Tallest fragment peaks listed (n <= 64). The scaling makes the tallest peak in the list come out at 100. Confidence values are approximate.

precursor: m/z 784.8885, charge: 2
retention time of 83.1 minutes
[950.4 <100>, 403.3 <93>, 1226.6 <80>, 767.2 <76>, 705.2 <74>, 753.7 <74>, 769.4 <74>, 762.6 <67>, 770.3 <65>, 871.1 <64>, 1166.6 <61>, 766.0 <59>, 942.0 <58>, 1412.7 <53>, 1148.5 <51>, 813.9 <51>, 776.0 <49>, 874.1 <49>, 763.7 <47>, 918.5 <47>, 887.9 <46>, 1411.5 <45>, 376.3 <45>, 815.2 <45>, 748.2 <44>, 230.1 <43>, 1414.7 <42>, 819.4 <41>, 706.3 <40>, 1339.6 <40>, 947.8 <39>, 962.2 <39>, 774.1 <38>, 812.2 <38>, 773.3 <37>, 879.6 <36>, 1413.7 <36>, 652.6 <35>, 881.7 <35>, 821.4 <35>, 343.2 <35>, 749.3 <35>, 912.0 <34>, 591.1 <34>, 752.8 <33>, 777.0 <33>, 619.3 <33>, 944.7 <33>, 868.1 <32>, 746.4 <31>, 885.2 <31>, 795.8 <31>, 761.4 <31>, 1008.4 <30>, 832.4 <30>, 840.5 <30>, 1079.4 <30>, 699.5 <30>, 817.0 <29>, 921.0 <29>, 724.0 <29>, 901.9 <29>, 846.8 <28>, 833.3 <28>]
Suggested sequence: [+229.1629]-LFESMLSEC[+125.0477]R
Reliability: 0.98
Modified residues: a TMT 6/10/11-plex tag on the N-terminus and N-ethylmaleimide on C9 | Backbone bonds with an ion: 4 of 9 | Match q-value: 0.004 | Organism: Mus musculus
Peak identities: 403.3 -> y2 +C[+125.0477]R, 950.4 -> y7, 1079.4 -> y8 +E, 1226.6 -> y9 +F, 343.2 -> b1 +[+229.1629]-L, 1166.6 -> b8, 819.4 -> b5-18, 619.3 -> y4 or b3, 776.0 -> precursor-18^2+

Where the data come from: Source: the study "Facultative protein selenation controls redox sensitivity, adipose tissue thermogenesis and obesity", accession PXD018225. Organism(s): Mus musculus. Proteins were subjected to digestion with trypsin. Fragmentation by CID; spectra measured on LTQ Orbitrap Velos. MS2 resolution: low (0.5 m/z tolerance).